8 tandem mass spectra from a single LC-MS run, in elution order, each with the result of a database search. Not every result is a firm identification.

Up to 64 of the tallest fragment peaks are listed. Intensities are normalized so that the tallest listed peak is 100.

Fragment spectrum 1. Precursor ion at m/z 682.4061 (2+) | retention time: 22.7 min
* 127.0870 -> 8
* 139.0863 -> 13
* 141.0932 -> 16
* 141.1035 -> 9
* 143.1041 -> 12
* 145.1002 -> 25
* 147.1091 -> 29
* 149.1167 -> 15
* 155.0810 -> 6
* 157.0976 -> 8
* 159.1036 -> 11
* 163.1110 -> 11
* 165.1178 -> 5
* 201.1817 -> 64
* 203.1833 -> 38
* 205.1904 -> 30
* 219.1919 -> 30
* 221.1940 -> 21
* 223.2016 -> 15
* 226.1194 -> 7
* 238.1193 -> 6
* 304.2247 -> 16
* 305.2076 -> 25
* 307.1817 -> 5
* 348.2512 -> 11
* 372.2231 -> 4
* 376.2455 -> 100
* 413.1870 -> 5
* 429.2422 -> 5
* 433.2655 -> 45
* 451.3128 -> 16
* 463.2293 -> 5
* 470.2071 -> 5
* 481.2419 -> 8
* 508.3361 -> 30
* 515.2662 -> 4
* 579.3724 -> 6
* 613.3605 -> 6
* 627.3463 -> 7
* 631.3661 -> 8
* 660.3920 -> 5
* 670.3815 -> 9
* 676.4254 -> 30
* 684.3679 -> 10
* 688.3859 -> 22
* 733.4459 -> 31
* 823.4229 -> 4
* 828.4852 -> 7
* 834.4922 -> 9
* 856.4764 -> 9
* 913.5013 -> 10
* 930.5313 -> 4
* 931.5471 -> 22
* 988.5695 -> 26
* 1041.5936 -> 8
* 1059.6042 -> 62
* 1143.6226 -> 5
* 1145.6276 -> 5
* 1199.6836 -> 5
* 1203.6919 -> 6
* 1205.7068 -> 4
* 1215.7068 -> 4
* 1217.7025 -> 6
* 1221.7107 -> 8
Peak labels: 451.3128 y_1 | 508.3361 y_2 | 579.3724 y_3 | 676.4254 y_4 | 733.4459 y_5 | 834.4922 y_6 | 931.5471 y_7 | 988.5695 y_8 | 376.2455 b_1 | 433.2655 b_2 | 631.3661 b_4 | 688.3859 b_5 | 856.4764 b_7 | 913.5013 b_8 | 613.3605 b_4-H2O | 670.3815 b_5-H2O | 348.2512 a_1 | 660.3920 a_5 | 828.4852 a_7 | 305.2076 tag ion
Leading candidate: [iTRAQ8plex]-AGPTGPAGK[iTRAQ8plex]
Conf.: secure, 99%
Modifications: an iTRAQ 8-plex tag on the N-terminus and an iTRAQ 8-plex tag on K9; Cleavages seen: 8 of 8; Residues the ladder does not order: none

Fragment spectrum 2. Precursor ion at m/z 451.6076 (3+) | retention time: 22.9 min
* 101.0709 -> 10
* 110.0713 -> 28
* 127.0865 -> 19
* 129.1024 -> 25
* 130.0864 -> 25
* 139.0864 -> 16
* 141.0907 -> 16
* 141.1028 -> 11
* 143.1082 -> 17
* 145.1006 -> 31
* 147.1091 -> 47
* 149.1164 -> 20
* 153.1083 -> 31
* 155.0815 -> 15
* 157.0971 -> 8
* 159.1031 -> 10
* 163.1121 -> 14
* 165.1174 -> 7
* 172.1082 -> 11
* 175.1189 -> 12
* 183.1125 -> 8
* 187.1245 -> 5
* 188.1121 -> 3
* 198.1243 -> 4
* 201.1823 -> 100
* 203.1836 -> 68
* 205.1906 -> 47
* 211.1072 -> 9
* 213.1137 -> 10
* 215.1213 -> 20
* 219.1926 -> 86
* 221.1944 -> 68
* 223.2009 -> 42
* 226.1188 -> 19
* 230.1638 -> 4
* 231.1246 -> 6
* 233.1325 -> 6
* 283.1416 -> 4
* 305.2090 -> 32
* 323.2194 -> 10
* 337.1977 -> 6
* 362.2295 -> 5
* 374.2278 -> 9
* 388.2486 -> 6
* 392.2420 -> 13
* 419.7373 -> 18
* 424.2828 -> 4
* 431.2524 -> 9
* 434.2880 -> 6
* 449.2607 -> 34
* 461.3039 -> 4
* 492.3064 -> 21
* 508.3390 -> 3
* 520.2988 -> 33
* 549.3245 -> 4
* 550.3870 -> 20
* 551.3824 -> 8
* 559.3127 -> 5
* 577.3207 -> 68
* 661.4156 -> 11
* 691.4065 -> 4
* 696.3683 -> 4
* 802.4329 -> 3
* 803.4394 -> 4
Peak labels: 550.3870 y_2 | 388.2486 y_4(2+) | 392.2420 b_1 | 449.2607 b_2 | 520.2988 b_3 | 577.3207 b_4 | 802.4329 b_6 | 434.2880 y_1-NH3 | 661.4156 y_3-NH3 | 431.2524 b_2-H2O | 559.3127 b_4-H2O | 492.3064 a_3 | 549.3245 a_4 | 101.0709 immonium Q | 305.2090 tag ion | 803.4394 b_6 isotope
Leading candidate: [iTRAQ8plex]-SGAGPQVK[iTRAQ8plex] via the M+1 peak
Conf.: secure, 98%
Modifications: an iTRAQ 8-plex tag on the N-terminus and an iTRAQ 8-plex tag on K8; Cleavages seen: 5 of 7; Residues the ladder does not order: P5-Q6, V7-K8

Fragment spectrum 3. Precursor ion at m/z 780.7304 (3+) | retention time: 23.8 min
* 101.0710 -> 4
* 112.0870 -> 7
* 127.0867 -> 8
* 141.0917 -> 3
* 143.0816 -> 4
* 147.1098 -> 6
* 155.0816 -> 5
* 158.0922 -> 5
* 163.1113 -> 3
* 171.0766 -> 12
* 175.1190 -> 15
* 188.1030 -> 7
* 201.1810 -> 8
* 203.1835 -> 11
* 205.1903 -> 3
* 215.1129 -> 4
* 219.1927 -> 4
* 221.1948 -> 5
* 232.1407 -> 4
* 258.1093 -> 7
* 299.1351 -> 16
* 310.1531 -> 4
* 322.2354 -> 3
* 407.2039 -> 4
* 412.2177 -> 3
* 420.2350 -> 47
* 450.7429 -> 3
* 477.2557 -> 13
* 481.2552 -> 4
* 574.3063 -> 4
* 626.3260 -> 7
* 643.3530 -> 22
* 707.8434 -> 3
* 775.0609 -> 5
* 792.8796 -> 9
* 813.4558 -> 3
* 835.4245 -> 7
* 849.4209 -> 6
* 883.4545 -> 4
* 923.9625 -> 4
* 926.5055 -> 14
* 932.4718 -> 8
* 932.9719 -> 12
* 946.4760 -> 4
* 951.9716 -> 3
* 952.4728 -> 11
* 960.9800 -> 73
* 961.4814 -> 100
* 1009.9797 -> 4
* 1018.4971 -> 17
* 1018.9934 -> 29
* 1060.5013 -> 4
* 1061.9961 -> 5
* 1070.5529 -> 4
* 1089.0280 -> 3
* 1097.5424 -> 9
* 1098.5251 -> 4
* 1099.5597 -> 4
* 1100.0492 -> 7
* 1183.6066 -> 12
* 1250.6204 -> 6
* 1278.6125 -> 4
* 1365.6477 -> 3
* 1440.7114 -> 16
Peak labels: 175.1190 y_1 | 232.1407 y_2 | 643.3530 y_6 | 813.4558 y_8 | 926.5055 y_9 | 1183.6066 y_12 | 1440.7114 y_15 | 932.4718 y_19(2+) | 960.9800 y_20(2+) | 420.2350 b_1 | 477.2557 b_2 | 574.3063 b_3 | 450.7429 b_6(2+) | 1070.5529 b_8 | 707.8434 b_12(2+) | 792.8796 b_14(2+) | 849.4209 b_15(2+) | 158.0922 y_1-NH3 | 215.1129 y_2-NH3 | 626.3260 y_6-NH3 | 923.9625 y_19-NH3(2+) | 951.9716 y_20-H2O(2+) | 952.4728 y_20-NH3(2+) | 883.4545 b_6-NH3 | 775.0609 parent-NH3(3+) | 127.0867 int(GP-CO) | 143.0816 int(P[Oxidation]G-CO) | 155.0816 int(GP) | 171.0766 int(P[Oxidation]G) | 258.1093 int(P[Oxidation]GS) | 299.1351 int(P[Oxidation]GQ) | 412.2177 int(LP[Oxidation]GQ) | 101.0710 immonium Q | 112.0870 immonium R-NH3 | 932.9719 y_19(2+) isotope | 961.4814 y_20(2+) isotope
Leading candidate: [iTRAQ8plex]-DGPP[Oxidation]GRP[Oxidation]GSP[Oxidation]GSP[Oxidation]GLP[Oxidation]GQIGR
Conf.: favoured, 75%

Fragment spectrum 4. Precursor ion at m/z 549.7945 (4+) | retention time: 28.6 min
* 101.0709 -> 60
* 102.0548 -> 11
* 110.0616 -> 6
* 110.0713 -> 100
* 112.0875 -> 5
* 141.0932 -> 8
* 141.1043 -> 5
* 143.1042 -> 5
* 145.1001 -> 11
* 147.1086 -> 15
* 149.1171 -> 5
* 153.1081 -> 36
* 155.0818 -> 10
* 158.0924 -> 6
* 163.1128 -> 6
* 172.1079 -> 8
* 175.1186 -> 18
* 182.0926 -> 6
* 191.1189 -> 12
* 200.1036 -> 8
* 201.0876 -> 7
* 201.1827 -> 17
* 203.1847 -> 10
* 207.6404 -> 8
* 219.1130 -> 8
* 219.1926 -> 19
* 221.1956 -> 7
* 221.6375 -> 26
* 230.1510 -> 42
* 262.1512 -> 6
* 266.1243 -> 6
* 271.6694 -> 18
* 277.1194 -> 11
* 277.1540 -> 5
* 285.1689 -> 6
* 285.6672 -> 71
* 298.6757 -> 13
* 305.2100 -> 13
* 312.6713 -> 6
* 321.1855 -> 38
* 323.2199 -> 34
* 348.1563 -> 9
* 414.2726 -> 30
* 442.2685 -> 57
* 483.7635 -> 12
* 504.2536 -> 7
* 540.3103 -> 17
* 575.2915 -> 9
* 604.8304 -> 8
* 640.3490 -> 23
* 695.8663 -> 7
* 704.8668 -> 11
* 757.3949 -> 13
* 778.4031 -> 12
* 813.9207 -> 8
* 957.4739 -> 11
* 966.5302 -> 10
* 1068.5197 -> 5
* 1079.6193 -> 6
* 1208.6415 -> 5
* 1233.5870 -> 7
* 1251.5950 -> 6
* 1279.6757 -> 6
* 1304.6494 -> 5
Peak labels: no ion series assigned
Leading candidate: unknown

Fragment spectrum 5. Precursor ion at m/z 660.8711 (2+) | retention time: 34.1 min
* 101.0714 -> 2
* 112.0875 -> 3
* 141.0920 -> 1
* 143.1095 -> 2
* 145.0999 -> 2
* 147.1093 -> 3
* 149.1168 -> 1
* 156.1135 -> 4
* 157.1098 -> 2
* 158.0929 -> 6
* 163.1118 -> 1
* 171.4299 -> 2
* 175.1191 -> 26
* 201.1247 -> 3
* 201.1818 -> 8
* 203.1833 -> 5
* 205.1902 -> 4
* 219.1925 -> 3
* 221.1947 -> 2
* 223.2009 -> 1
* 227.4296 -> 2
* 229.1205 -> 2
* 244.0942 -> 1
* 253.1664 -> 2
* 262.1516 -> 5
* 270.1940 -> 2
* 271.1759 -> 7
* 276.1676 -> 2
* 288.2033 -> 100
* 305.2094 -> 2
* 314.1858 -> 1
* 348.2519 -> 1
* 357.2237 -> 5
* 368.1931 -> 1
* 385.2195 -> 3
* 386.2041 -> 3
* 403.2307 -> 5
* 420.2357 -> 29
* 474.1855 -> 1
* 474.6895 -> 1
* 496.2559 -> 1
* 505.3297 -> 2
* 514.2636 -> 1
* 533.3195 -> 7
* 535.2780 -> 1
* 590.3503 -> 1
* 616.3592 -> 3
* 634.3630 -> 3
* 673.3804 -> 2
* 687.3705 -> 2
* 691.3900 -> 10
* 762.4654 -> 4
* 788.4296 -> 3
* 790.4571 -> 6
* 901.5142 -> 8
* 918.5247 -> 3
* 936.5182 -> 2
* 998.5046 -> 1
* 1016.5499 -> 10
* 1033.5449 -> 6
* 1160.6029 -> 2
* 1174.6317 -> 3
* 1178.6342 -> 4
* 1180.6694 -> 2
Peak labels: 175.1191 y_1 | 288.2033 y_2 | 403.2307 y_3 | 687.3705 y_6 | 788.4296 y_7 | 901.5142 y_8 | 420.2357 b_1 | 533.3195 b_2 | 634.3630 b_3 | 691.3900 b_4 | 790.4571 b_5 | 918.5247 b_6 | 1033.5449 b_7 | 157.1098 y_1-H2O | 158.0929 y_1-NH3 | 270.1940 y_2-H2O | 271.1759 y_2-NH3 | 385.2195 y_3-H2O | 386.2041 y_3-NH3 | 514.2636 y_4-NH3 | 616.3592 b_3-H2O | 673.3804 b_4-H2O | 505.3297 a_2 | 762.4654 a_5 | 244.0942 int(QN[Deamidated]) | 101.0714 immonium Q | 112.0875 immonium R-NH3 | 305.2094 tag ion
Leading candidate: [iTRAQ8plex]-DLTGVQN[Deamidated]LR
Conf.: secure, 99%
Modifications: an iTRAQ 8-plex tag on the N-terminus and deamidation on N7; Cleavages seen: 8 of 8; Residues the ladder does not order: none

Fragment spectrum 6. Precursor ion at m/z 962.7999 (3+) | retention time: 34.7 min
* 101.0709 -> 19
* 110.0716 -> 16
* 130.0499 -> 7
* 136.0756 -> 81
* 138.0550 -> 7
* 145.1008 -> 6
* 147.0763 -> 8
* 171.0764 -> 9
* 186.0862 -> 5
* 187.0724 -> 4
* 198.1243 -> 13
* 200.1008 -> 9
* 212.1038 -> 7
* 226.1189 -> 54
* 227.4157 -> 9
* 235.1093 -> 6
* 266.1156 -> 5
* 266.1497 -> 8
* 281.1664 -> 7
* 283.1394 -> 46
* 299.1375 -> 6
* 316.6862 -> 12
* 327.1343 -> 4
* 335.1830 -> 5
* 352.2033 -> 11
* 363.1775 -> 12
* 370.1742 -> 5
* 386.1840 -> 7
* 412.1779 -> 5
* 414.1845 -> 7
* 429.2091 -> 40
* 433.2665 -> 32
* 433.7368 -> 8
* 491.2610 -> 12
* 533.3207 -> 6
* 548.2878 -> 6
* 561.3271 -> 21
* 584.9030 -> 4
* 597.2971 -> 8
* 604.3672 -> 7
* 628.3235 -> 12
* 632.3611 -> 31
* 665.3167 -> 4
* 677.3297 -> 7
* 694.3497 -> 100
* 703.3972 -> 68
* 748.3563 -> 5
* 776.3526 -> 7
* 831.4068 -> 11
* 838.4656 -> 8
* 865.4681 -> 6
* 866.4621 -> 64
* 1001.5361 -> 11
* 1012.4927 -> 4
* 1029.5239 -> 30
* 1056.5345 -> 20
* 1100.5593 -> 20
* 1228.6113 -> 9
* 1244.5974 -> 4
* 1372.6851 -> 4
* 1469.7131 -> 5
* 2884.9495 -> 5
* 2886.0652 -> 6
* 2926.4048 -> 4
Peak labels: 147.0763 y_1 | 429.2091 y_4 | 597.2971 y_6 | 694.3497 y_7 | 831.4068 y_8 | 1056.5345 y_10 | 1244.5974 y_12 | 1469.7131 y_14 | 433.2665 b_1 | 561.3271 b_2 | 632.3611 b_3 | 703.3972 b_4 | 866.4621 b_5 | 1029.5239 b_6 | 1100.5593 b_7 | 1228.6113 b_8 | 130.0499 y_1-NH3 | 186.0862 y_2-H2O | 187.0724 y_2-NH3 | 412.1779 y_4-NH3 | 677.3297 y_7-NH3 | 1012.4927 b_6-NH3 | 604.3672 a_3 | 838.4656 a_5 | 1001.5361 a_6 | 198.1243 int(PQ-CO) | 200.1008 int(QA) | 226.1189 int(PQ) | 266.1497 int(PPA) | 283.1394 int(PQG) | 299.1375 int(YY-CO) | 327.1343 int(YY) | 363.1775 int(PQH) | 491.2610 int(PPAPQ) | 101.0709 immonium Q | 110.0716 immonium H | 136.0756 immonium Y
Leading candidate: [iTRAQ8plex]-QQAAYYAQTSPQGMPQHPPAPQGQ via the M+1 peak
Conf.: probable, 95%
Modifications: an iTRAQ 8-plex tag on the N-terminus; Cleavages seen: 16 of 23; Residues the ladder does not order: T9-S10, P11-Q12, G13-M14, P15-Q16, P19-A20, P21-G23

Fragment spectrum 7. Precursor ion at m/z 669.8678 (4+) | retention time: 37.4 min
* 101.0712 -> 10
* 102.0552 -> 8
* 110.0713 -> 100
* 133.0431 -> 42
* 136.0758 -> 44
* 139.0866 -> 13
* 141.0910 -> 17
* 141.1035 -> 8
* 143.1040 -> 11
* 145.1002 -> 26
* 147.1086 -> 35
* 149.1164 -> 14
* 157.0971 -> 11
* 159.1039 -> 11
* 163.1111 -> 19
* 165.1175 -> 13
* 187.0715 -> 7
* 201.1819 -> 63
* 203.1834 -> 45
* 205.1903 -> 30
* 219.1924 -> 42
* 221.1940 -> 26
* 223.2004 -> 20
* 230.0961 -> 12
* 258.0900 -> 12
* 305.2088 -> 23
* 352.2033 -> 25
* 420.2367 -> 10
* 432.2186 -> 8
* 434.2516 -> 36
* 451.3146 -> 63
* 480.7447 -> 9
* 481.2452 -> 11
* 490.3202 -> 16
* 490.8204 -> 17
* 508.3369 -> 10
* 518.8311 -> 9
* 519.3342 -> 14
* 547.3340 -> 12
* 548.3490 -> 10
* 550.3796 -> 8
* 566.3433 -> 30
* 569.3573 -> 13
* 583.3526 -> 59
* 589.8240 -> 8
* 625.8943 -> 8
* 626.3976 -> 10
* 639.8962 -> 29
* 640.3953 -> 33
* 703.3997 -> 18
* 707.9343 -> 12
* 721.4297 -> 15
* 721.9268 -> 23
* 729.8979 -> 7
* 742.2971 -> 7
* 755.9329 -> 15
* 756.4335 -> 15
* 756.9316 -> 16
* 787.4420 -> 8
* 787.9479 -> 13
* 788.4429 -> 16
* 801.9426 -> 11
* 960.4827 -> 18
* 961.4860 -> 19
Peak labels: 451.3146 y_1 | 566.3433 y_2 | 703.3997 y_3 | 352.2033 y_3(2+) | 432.2186 y_4(2+) | 960.4827 y_5 | 480.7447 y_5(2+) | 434.2516 b_1 | 547.3340 b_2 | 490.3202 b_3(2+) | 518.8311 b_4(2+) | 583.3526 b_5(2+) | 639.8962 b_6(2+) | 721.4297 b_7(2+) | 102.0552 immonium E | 110.0713 immonium H | 133.0431 immonium C(cam) | 136.0758 immonium Y | 305.2088 tag ion | 481.2452 y_5(2+) isotope | 490.8204 b_3(2+) isotope | 519.3342 b_4(2+) isotope | 640.3953 b_6(2+) isotope | 721.9268 b_7(2+) isotope | 961.4860 y_5 isotope
Leading candidate: [iTRAQ8plex]-ELK[iTRAQ8plex]GELYC[Carbamidomethyl]LPC[Carbamidomethyl]HDK[iTRAQ8plex] via the M+2 peak
Conf.: secure, 99%
Modifications: an iTRAQ 8-plex tag on the N-terminus, an iTRAQ 8-plex tag on K3, carbamidomethylation on C8, carbamidomethylation on C11 and an iTRAQ 8-plex tag on K14; Cleavages seen: 12 of 13; Residues the ladder does not order: C8-L9

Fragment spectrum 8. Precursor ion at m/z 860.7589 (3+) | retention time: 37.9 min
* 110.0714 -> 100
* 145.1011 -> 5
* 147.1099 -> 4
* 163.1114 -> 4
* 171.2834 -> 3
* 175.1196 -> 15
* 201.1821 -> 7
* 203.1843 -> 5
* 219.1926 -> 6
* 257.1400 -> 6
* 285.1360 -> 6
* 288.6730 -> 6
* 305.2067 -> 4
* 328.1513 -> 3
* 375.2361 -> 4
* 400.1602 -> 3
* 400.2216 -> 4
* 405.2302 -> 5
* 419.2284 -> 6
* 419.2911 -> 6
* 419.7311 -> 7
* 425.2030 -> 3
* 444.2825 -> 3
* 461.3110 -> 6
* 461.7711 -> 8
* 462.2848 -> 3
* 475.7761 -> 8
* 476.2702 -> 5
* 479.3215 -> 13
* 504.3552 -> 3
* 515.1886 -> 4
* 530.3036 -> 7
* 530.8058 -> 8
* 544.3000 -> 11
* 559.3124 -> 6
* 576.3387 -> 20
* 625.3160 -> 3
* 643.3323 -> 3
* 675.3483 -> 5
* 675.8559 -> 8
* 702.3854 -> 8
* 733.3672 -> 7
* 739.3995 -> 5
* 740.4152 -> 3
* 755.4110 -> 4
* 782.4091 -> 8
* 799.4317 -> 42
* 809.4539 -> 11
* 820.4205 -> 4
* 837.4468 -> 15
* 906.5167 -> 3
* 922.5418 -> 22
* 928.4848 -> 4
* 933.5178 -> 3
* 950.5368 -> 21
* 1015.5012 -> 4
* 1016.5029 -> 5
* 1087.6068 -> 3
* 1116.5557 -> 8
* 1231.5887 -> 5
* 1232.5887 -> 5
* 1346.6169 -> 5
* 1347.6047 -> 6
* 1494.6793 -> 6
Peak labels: 175.1196 y_1 | 375.2361 y_3 | 702.3854 y_6 | 799.4317 y_7 | 400.2216 y_7(2+) | 928.4848 y_8 | 1015.5012 y_9 | 1116.5557 y_10 | 1231.5887 y_11 | 1346.6169 y_12 | 461.3110 b_1 | 576.3387 b_2 | 288.6730 b_2(2+) | 837.4468 b_5 | 419.2284 b_5(2+) | 950.5368 b_6 | 475.7761 b_6(2+) | 1087.6068 b_7 | 544.3000 b_7(2+) | 675.3483 b_9(2+) | 782.4091 y_7-NH3 | 559.3124 b_2-NH3 | 820.4205 b_5-NH3 | 933.5178 b_6-NH3 | 809.4539 a_5 | 922.5418 a_6 | 257.1400 int(HF-CO) | 285.1360 int(HF) | 328.1513 int(PTE) | 400.1602 int(HFD) | 425.2030 int(EPPT) | 515.1886 int(HFDD) | 625.3160 int(PPTETV) | 110.0714 immonium H | 419.7311 b_5(2+) isotope | 675.8559 b_9(2+) isotope | 1016.5029 y_9 isotope | 1232.5887 y_11 isotope
Leading candidate: [iTRAQ8plex]-RN[Deamidated]GGFIHFDDTSEPPTETVR
Conf.: secure, 99%
Modifications: an iTRAQ 8-plex tag on the N-terminus and deamidation on N2; Cleavages seen: 14 of 19; Residues the ladder does not order: G3-F5, P15-E17, T18-V19

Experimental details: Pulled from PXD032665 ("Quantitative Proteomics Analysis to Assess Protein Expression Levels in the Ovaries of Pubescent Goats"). The specimen is from Capra hircus. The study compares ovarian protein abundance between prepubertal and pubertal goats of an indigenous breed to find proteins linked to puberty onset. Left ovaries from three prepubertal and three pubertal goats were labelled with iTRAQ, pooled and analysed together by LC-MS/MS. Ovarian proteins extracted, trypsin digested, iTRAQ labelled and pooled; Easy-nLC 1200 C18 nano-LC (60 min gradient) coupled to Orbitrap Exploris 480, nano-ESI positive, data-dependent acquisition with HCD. The digestion used trypsin.